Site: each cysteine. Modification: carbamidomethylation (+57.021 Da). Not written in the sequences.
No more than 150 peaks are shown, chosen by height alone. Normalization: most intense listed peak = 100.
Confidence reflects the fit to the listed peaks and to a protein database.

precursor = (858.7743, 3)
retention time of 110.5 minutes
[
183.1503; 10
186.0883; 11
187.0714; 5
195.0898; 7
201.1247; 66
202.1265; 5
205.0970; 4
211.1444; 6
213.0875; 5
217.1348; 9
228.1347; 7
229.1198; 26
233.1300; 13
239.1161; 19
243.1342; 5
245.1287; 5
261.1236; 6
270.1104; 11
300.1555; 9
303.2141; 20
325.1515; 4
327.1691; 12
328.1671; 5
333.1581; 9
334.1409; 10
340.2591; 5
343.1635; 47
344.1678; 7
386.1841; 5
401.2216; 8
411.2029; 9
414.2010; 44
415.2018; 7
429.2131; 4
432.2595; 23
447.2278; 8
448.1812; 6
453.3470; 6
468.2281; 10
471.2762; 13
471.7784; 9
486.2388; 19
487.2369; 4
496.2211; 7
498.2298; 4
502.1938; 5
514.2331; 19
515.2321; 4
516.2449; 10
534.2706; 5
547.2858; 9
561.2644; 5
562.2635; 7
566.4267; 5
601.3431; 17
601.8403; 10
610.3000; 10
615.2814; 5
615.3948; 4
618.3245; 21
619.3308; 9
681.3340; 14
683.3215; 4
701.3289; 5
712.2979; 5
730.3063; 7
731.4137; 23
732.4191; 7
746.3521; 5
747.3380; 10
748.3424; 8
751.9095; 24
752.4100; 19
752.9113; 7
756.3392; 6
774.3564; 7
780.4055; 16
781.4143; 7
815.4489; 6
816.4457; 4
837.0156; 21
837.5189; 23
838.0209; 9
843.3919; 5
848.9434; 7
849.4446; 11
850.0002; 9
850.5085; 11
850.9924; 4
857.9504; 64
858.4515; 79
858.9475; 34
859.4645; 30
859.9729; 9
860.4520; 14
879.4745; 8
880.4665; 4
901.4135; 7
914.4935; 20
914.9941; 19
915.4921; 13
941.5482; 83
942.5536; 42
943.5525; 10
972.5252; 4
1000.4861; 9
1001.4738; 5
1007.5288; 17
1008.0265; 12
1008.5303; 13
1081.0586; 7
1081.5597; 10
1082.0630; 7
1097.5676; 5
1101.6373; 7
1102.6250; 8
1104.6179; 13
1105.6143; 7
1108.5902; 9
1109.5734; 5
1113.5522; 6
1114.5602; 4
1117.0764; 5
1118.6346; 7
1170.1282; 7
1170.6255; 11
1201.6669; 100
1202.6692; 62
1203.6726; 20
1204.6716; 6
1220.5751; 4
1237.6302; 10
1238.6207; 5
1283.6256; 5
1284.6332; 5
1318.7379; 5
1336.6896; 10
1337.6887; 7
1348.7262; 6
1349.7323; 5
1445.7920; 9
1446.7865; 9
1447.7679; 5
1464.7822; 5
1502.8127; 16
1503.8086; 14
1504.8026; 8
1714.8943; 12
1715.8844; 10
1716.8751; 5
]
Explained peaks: y2 +KR = 303.2141, y3 +E = 432.2595, y4 +D = 547.2858, y5 +A = 618.3245, y6 +I = 731.4137, y8 +PI = 941.5482, y8(2+) = 471.2762, y9 +Y = 1104.6179, y10 +P = 1201.6669, y10(2+) = 601.3431, y11 +F = 1348.7262, y12 +P = 1445.7920, y13 +G = 1502.8127, y13(2+) = 751.9095, y15 +PD = 1714.8943, y16(2+) +L = 914.4935, y18(2+) +GE = 1007.5288, y19(2+) +F = 1081.0586, b2 +DI = 229.1198, b3 +N = 343.1635, b4 +A = 414.2010, b5 +F = 561.2644, b7 +GE = 747.3380, y15-H2O(2+) = 848.9434, y15-NH3(2+) = 849.4446, b3-H2O = 325.1515, b7-NH3 = 730.3063, b8-NH3 = 843.3919, a2 = 201.1247, int LP-CO = 183.1503, int NA = 186.0883, int GE = 187.0714, int FG = 205.0970, int LP = 211.1444, int PD = 213.0875, int PF-CO = 217.1348, int IN = 228.1347, int PY-CO = 233.1300, int EL = 243.1342, int PF = 245.1287, int PY = 261.1236, int PDG = 270.1104, int GEL = 300.1555, int NAF = 333.1581, int FGE = 334.1409, int FGEL = 447.2278, int PDGPF = 514.2331, a2 iso1 = 202.1265, b3 iso1 = 344.1678, b4 iso1 = 415.2018, y8(2+) iso1 = 471.7784, int PDGPF iso1 = 515.2321, y10(2+) iso1 = 601.8403, y5 iso1 = 619.3308, y6 iso1 = 732.4191, b7 iso1 = 748.3424, y13(2+) iso1 = 752.4100, y13(2+) iso2 = 752.9113, y16(2+) iso1 = 914.9941, y16(2+) iso2 = 915.4921, y8 iso1 = 942.5536, y8 iso2 = 943.5525, y18(2+) iso1 = 1008.0265, y18(2+) iso2 = 1008.5303, y19(2+) iso1 = 1081.5597, y19(2+) iso2 = 1082.0630, y9 iso1 = 1105.6143, y10 iso1 = 1202.6692, y10 iso2 = 1203.6726, y10 iso3 = 1204.6716, y11 iso1 = 1349.7323, y12 iso1 = 1446.7865, y13 iso1 = 1503.8086, y13 iso2 = 1504.8026, y15 iso1 = 1715.8844, y15 iso2 = 1716.8751
Top candidate: DINAFGELPDGPFPYPIIADEKR
Est. probability: 0.99
Modified residues: none | Calculated mass: 2573.2802 Da | Precursor error: +8.1 ppm | Bond coverage: 17 of 22 | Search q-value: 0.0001

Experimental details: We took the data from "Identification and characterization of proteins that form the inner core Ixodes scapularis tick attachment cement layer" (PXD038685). Organisms in this study: Ixodes scapularis and Oryctolagus cuniculus. Experimental condition: extract: urea protein extract, trypsin digest. Enzymatic digestion was performed using trypsin. Instrument: Q Exactive HF.